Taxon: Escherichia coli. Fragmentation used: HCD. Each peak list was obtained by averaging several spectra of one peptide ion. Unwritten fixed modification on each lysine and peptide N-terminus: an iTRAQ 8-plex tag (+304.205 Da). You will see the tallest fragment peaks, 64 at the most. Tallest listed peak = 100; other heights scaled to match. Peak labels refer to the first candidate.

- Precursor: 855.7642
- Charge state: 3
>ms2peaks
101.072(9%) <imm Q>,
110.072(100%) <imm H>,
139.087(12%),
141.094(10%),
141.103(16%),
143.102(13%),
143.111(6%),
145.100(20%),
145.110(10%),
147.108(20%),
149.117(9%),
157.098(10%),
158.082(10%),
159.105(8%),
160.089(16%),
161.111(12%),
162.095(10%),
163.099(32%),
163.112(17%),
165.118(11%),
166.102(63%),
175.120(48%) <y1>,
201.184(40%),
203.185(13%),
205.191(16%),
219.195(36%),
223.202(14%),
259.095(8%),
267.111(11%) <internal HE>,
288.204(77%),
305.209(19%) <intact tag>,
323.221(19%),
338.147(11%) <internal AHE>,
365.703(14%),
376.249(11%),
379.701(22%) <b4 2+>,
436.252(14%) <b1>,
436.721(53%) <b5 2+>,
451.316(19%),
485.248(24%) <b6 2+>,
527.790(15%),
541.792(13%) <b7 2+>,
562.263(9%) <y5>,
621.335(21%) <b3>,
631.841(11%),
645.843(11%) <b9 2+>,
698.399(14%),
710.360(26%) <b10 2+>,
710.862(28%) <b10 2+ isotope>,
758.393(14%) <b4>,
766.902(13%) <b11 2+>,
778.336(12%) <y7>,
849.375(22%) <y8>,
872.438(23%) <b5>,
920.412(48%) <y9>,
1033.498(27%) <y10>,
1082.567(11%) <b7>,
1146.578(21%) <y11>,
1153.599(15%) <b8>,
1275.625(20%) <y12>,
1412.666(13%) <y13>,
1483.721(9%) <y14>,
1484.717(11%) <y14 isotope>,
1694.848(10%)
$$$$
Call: MANHNPLAHELIAASEQSGDR
Probability: 99%
Competing matches: nothing close
Molecular formula: C100[13C]7H173N34[15N]O36S | Calculated monoisotopic mass: 2564.2708 Da | Protein: Cytosol aminopeptidase (pepA, P68767) | Protein's organism: Escherichia coli | Residues whose order the peaks leave open: A2-N3, S15-E16, Q17-D20